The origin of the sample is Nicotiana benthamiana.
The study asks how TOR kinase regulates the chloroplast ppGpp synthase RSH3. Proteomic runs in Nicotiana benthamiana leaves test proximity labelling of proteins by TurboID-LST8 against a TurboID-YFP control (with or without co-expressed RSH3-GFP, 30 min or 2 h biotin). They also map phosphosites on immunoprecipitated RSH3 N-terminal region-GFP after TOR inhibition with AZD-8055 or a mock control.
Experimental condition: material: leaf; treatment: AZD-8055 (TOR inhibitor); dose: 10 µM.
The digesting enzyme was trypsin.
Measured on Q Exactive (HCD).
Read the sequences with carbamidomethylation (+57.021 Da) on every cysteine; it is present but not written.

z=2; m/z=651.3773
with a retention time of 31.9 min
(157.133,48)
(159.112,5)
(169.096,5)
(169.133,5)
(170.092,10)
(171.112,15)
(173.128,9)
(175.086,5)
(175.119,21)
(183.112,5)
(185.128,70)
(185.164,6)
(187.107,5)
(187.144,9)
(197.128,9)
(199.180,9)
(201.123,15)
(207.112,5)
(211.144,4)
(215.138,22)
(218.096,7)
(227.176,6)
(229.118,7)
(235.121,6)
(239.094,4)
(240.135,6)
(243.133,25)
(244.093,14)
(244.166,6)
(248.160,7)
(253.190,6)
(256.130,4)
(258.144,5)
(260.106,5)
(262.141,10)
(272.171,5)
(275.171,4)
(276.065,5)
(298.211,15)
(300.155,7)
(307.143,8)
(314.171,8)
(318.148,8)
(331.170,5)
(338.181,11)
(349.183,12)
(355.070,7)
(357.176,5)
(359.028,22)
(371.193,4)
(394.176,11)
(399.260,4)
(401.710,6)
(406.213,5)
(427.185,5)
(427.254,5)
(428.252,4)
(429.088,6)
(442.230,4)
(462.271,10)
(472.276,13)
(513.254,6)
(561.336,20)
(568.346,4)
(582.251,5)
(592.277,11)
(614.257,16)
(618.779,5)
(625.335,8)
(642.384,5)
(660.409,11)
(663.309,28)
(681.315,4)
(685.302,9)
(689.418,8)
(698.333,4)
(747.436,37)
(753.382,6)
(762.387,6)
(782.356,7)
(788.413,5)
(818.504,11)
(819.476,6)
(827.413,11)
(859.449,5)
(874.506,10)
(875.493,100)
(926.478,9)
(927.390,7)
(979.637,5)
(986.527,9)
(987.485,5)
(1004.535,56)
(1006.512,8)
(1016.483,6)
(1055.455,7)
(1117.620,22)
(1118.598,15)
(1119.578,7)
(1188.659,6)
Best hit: LALEGASVVISSR (confidence 0.99)
Precursor error: +3.8 ppm
Matched intensity: 52%
Bond coverage: 10 of 12
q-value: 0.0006
Neutral mass: 1300.740 Da
Stretches of unproven order: G5-A6
Interpreted peaks: y9 (875.493), b2 (185.128), y10 (1004.535), a2 (157.133), y7 (747.436), internal LE (243.133), internal LE-CO (215.138), y11 (1117.620), y1 (175.119), y5 (561.336), b3 (298.211), internal IS (201.123), y3 (349.183), y6 (660.409), y4 (462.271), internal IS-CO (173.128), y10-H2O (986.527), internal ALE (314.171), internal LEG (300.155), internal ASV-H2O (240.135), y12 (1188.659), internal SV-H2O (169.096), internal SV-CO (159.112), internal SV (187.107), y3-H2O (331.170), b4 (427.254), internal IS-H2O (183.112), internal ASV (258.144), internal ALEG (371.193), a4 (399.260)